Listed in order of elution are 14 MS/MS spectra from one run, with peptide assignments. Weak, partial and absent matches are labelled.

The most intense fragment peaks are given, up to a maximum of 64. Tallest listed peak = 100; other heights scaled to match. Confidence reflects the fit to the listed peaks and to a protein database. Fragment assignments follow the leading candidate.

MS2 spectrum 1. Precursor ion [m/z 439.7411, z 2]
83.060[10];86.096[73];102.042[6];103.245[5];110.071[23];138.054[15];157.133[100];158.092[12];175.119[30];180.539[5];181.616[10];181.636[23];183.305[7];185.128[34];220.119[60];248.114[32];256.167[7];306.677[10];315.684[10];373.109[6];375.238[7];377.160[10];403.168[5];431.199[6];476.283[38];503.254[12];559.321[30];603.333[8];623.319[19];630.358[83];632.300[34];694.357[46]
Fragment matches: L/I immonium 86.10, a2 157.13, y1-NH3 158.09, y1 175.12, b2 185.13, b3 256.17, y3 375.24, y4 476.28, y5-CH4SO 559.32, y5 623.32, y6-CH4SO 630.36, y6 694.36
Hits:
* ALAM(ox)TTVR (probable, 90%)
Precursor mass error: -1.7 ppm | Explained intensity: 62% | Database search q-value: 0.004

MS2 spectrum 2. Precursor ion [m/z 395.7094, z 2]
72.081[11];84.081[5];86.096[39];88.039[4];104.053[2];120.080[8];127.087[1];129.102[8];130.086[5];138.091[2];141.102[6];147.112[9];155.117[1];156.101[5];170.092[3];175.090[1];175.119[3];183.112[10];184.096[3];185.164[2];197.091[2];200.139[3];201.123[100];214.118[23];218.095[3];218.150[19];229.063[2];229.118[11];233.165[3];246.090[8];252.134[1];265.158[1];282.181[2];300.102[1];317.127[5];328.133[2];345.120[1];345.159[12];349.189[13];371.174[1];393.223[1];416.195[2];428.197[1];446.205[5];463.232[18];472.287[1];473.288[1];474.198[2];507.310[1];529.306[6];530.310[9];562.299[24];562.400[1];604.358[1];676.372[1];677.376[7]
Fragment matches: V immonium 72.08, K-NH3 immonium 84.08, L/I immonium 86.10, a1 88.04, M immonium 104.05, y1-H2O 129.10, y1-NH3 130.09, y1 147.11, y2-H2O 200.14, a2 201.12, internal VN 214.12, internal NM-CO 218.10, y2 218.15, b2 229.12, internal NM 246.09, internal NMA 317.13, internal VNM 345.16, y3 349.19, internal VNMA 416.20, y4-NH3 446.21, y4 463.23, y5 562.30
Hits:
* DLVNMAK (probable, 85%)
Precursor mass error: -1.6 ppm | Explained intensity: 78% | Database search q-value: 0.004

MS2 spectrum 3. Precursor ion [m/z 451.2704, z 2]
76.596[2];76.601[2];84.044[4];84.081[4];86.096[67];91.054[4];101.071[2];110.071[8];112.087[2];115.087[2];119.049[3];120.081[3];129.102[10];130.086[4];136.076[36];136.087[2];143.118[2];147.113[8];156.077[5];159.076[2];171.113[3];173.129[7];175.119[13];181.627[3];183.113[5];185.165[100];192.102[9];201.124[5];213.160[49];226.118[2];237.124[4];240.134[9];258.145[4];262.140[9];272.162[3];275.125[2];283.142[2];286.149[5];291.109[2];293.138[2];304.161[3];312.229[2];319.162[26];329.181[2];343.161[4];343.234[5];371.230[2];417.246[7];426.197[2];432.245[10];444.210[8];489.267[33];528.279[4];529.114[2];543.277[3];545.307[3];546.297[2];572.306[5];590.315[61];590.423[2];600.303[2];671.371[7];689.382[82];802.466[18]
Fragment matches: K-NH3 immonium 84.08, L/I immonium 86.10, y1-H2O 129.10, y1-NH3 130.09, internal GL-CO 143.12, y1 147.11, internal TG 159.08, internal GL 171.11, internal VT-CO 173.13, internal VT-H2O 183.11, a2 185.17, internal VT 201.12, b2 213.16, internal VTG-H2O 240.13, internal VTG 258.15, y2 262.14, internal TGL 272.16, b3 312.23, y3 319.16, internal TGLG 329.18, internal GLGD 343.16, internal LVTG 371.23, y4 432.25, y5 489.27, y6-H2O 572.31, y6 590.32, y7-H2O 671.37, y7 689.38, y8 802.47
Hits:
* VLVTGLGDK (confident, 99%)
Precursor mass error: -2.0 ppm | Explained intensity: 77% | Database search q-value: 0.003

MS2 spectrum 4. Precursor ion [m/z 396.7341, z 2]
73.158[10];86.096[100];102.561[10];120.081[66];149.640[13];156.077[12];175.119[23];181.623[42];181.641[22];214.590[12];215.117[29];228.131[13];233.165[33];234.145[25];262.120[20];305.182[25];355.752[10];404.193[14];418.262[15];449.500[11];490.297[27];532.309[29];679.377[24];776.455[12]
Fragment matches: L/I immonium 86.10, F immonium 120.08, a2 233.17, y2 234.15, internal FN 262.12, y3 305.18, y4 418.26, y5 532.31, y6 679.38
Hits:
* LFNLASK (probable, 90%)
Precursor mass error: -0.6 ppm | Explained intensity: 56% | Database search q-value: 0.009

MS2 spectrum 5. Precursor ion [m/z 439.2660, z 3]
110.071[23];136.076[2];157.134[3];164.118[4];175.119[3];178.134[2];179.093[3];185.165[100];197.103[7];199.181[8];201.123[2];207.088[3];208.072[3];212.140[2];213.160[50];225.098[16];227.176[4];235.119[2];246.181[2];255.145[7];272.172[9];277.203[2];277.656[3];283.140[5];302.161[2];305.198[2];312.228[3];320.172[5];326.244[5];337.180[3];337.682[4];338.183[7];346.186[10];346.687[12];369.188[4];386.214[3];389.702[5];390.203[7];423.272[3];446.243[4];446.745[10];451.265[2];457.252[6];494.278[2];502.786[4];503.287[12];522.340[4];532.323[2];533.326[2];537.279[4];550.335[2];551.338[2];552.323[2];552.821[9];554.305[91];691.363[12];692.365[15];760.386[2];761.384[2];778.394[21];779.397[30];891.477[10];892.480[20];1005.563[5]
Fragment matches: a2 185.17, b2 213.16, b3 326.24, y7++ 389.70, y8++ 446.24, y10++ 552.32, y7-H2O 760.39, y7 778.39, y8 891.48
Hits:
* VLLVLDDVSSKK (unlikely, 25%)

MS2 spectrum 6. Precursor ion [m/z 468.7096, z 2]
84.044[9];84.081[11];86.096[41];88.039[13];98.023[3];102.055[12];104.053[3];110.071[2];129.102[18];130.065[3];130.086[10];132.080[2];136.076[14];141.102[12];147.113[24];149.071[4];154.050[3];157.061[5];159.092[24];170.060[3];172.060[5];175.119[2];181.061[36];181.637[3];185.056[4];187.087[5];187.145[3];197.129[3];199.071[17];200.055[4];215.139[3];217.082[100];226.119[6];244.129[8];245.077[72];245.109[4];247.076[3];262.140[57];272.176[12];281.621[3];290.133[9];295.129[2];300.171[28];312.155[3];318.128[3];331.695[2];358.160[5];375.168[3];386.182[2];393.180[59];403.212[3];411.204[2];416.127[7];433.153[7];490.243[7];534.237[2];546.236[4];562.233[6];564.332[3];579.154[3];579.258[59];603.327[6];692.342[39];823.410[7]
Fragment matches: E-H2O immonium 84.04, K-NH3 immonium 84.08, L/I immonium 86.10, a1 88.04, E immonium 102.06, M immonium 104.05, y1-H2O 129.10, y1-NH3 130.09, y1 147.11, W immonium 159.09, a2 217.08, y2-H2O 244.13, b2 245.08, internal MD 247.08, y2 262.14, internal LW-CO 272.18, y4-NH3++ 281.62, y4++ 290.13, internal LW 300.17, internal WM 318.13, b3 358.16, y3-H2O 375.17, y3 393.18, internal WMD 433.15, internal LWMD 546.24, y4-NH3 562.23, y4 579.26, y5 692.34
Hits:
* DELWMDK (probable, 95%)
Precursor mass error: -1.3 ppm | Explained intensity: 77% | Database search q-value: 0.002 | Organism: Arabidopsis thaliana

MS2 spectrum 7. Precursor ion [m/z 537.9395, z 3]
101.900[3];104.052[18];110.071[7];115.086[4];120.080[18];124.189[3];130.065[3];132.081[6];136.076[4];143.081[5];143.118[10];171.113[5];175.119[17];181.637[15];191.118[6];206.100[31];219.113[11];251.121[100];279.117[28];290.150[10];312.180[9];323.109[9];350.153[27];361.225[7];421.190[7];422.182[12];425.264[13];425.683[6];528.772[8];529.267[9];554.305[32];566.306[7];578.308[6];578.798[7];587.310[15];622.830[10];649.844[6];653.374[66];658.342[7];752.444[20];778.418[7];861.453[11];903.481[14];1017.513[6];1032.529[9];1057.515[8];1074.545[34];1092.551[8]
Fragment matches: none made
Hits: none found

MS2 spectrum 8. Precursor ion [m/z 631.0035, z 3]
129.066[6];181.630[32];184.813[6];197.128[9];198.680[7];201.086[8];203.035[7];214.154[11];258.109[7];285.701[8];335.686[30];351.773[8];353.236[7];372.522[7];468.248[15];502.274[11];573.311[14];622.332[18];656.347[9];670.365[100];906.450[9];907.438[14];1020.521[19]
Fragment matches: none made
Hits: unknown

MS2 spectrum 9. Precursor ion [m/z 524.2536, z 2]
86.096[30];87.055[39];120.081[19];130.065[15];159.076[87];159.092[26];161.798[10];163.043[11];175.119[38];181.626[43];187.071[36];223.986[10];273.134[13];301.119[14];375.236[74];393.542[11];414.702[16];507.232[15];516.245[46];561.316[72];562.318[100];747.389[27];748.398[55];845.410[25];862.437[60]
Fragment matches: none made
Hits: unassigned

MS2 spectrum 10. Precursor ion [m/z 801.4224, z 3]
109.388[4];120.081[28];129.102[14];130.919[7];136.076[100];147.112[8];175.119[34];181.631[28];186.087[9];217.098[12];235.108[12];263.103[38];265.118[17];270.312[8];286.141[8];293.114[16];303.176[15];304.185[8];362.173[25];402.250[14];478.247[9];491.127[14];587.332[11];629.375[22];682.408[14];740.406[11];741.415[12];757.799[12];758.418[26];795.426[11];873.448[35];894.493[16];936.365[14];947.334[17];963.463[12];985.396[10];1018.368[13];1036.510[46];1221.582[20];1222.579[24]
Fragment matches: none made
Hits: unidentified

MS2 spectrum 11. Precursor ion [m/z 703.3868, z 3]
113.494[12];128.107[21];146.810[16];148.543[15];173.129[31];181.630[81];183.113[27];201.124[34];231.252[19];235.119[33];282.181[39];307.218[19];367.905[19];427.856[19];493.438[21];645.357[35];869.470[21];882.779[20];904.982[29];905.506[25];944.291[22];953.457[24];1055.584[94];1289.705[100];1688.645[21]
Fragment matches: a2 173.13, b2-H2O 183.11, b2 201.12, internal PH 235.12, b3-H2O 282.18, y11++ 645.36, y15++ 869.47, y16++ 904.98, y9 1055.58, y11 1289.71
Hits:
* VTVAAYTIPHPSLEQVNIR (probable, 90%)
Precursor mass error: -1.9 ppm | Explained intensity: 56% | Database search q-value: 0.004

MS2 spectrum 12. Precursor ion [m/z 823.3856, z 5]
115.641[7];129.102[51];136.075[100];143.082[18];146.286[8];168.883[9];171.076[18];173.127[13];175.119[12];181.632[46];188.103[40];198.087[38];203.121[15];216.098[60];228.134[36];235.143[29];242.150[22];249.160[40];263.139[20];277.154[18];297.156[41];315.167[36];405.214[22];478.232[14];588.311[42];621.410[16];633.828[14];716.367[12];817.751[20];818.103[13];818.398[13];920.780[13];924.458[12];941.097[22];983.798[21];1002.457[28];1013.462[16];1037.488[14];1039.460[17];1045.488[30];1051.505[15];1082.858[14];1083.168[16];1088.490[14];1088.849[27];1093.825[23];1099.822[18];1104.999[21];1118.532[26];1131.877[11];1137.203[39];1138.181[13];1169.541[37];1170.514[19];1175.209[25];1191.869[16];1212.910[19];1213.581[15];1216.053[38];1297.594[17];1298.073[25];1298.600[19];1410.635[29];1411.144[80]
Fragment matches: none made
Hits: no confident match

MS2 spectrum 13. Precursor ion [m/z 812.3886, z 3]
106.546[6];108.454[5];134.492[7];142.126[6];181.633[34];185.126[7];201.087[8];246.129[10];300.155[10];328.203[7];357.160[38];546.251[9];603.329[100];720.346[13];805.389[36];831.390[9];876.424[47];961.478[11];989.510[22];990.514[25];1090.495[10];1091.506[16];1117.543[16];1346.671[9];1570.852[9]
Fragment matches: none made
Hits: unknown

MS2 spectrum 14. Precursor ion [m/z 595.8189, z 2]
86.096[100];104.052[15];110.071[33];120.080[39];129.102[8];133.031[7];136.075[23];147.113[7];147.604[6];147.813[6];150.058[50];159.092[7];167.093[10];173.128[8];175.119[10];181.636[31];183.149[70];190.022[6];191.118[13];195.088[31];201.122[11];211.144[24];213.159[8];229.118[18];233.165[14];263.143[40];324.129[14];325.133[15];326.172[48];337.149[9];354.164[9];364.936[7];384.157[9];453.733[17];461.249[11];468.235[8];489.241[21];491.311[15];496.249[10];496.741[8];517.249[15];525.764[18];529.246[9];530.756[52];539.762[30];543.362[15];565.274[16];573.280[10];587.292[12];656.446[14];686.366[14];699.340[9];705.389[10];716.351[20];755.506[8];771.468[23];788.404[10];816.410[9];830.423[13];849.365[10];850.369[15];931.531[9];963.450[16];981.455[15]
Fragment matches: none made
Hits: no peptide assigned

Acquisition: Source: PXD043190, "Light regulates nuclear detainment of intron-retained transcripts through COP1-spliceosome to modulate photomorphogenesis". The sample was obtained from Arabidopsis thaliana. The sample: genotype: DCS3 overexpression (HA tag); treatment: immunoprecipitation bait DCS3 (HA tag). The proteins underwent trypsin digestion. Acquisition: HCD on Orbitrap Fusion.